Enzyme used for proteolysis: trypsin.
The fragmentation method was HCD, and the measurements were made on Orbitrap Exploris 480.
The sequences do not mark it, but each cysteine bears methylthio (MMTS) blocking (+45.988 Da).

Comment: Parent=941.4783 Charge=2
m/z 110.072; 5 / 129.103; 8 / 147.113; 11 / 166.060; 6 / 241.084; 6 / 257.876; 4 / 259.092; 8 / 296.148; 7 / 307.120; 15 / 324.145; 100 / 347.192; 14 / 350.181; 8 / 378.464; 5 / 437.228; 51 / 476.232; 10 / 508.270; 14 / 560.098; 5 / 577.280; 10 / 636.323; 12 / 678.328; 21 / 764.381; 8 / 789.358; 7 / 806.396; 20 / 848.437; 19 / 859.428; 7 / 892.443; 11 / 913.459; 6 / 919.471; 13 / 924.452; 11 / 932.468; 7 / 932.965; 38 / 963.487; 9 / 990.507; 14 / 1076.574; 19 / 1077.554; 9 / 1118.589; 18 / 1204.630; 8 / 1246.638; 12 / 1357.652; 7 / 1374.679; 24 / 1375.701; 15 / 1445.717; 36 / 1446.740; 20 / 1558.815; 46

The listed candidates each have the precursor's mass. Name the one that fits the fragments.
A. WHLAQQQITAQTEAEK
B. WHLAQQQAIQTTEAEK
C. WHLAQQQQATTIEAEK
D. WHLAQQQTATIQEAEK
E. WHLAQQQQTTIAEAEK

Answer: B
Tally of matched b and y ions: 17 for A, 22 for B, 16 for C, 16 for D and 16 for E.

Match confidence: confident
Interpreted peaks: 324.15 -> b2 | 437.23 -> b3 | 1558.82 -> y14 | 932.97 -> prec-NH3^2+ | 1445.72 -> y13 | 1374.68 -> y12 | 678.33 -> y6 | 806.40 -> y7 | 1076.57 -> b9 | 848.44 -> y15^2+ | 990.51 -> y9 | 508.27 -> b4 | 347.19 -> y3 | 919.47 -> y8 | 636.32 -> b5 | 1246.64 -> y11 | 147.11 -> y1 | 892.44 -> b7 | 476.23 -> y4 | 577.28 -> y5 | 963.49 -> b8 | 1204.63 -> b10 | 129.10 -> y1-H2O | 764.38 -> b6 | 296.15 -> a2 | 1357.65 -> y12-NH3 | 859.43 -> b15-H2O^2+ | 932.47 -> prec-H2O^2+ | 789.36 -> y7-NH3 | 110.07 -> immonium H